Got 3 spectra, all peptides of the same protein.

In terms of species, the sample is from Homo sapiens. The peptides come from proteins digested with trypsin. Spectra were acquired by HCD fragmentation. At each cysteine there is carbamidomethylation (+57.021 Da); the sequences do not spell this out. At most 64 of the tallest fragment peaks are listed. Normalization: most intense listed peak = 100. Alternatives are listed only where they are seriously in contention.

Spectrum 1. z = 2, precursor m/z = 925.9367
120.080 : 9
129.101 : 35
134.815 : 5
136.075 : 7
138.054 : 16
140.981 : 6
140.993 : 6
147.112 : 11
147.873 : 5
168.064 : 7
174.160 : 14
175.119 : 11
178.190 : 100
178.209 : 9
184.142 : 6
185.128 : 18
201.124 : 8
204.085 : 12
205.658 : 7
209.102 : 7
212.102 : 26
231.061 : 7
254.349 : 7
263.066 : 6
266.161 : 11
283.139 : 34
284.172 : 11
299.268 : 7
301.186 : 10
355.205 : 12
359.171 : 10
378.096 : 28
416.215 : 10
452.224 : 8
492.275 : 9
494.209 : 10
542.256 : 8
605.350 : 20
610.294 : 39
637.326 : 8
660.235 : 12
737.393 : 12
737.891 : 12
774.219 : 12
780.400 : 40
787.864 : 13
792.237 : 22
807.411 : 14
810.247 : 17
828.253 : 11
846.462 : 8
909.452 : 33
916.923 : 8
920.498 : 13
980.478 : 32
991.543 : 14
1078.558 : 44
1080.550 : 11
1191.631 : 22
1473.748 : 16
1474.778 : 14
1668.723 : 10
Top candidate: DDM(+15.99)PNALSALSDLHAHK 0.99
Fragment assignments:
147.112 y1
284.172 y2
355.205 y3
492.275 y4
605.350 y5
807.411 y7
920.498 y8
991.543 y9
1078.558 y10
1191.631 y11
737.393 y14^2
231.061 b2
378.096 b3
660.235 b6
129.101 y1-18
266.161 y2-18
916.923 precursor-18^2
283.139 int(PNA)
737.891 y14^2+i

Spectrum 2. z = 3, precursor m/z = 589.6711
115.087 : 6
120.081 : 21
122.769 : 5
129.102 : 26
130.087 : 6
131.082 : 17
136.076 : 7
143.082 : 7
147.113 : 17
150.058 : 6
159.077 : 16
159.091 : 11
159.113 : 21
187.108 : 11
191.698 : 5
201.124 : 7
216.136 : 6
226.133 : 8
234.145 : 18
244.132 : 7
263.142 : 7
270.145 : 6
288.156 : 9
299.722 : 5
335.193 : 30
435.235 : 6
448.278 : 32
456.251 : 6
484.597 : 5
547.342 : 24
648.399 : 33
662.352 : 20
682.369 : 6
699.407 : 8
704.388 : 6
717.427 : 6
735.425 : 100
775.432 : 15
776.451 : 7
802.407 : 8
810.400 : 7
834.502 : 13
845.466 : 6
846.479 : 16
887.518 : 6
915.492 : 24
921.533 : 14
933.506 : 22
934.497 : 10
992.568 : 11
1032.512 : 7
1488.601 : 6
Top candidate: ASLDKFLASVSTVLTSK 0.99
Fragment assignments:
147.113 y1
234.145 y2
335.193 y3
448.278 y4
547.342 y5
648.399 y6
735.425 y7
834.502 y8
921.533 y9
992.568 y10
159.077 b2
662.352 b6
775.432 b7
846.479 b8
933.506 b9
129.102 y1-18
130.087 y1-17
216.136 y2-18
915.492 b9-18
131.082 a2
159.113 int(SV-28)
187.108 int(SV)
201.124 int(SL)
270.145 int(VST-18)
288.156 int(VST)
120.081 imm F

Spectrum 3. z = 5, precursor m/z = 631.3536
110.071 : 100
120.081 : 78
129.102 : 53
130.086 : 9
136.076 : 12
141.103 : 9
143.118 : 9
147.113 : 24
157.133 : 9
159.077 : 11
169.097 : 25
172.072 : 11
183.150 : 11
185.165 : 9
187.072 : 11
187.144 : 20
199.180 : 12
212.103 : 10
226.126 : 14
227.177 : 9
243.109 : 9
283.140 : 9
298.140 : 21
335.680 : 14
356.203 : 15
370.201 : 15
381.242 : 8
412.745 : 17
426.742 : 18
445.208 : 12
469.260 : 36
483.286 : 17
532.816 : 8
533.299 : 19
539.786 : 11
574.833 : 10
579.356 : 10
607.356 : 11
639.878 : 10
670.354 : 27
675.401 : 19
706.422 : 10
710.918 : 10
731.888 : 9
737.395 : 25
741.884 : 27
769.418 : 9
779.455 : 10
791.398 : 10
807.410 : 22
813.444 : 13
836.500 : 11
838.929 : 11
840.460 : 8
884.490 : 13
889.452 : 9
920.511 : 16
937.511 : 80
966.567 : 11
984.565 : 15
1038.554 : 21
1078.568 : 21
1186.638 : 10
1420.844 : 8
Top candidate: KLLSHCLLVTLAAHLPAEFTPAVHASLDK 0.99
Fragment assignments:
147.113 y1
533.299 y5
670.354 y6
335.680 y6^2
769.418 y7
840.460 y8
937.511 y9
469.260 y9^2
1038.554 y10
741.884 y14^2
579.356 b5
370.201 b6^2
426.742 b7^2
483.286 b8^2
532.816 b9^2
639.878 b11^2
675.401 b12^2
1420.844 b13
710.918 b13^2
779.455 b14^2
984.565 b18^2
129.102 y1-18
130.086 y1-17
574.833 b10-17^2
141.103 int(PA-28)
159.077 int(AS)
169.097 int(PA)
199.180 int(LL-28)
227.177 int(LL)
298.140 int(PAE)
445.208 int(PAEF)
110.071 imm H
120.081 imm F

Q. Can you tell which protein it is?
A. Hemoglobin subunit alpha (HBA1, P69905).

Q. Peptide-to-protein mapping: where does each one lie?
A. DDMPNALSALSDLHAHK (75-91), KLLSHCLLVTLAAHLPAEFTPAVHASLDK (100-128), ASLDKFLASVSTVLTSK (124-140).

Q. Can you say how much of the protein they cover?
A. 41%, that is 58 of 142 residues.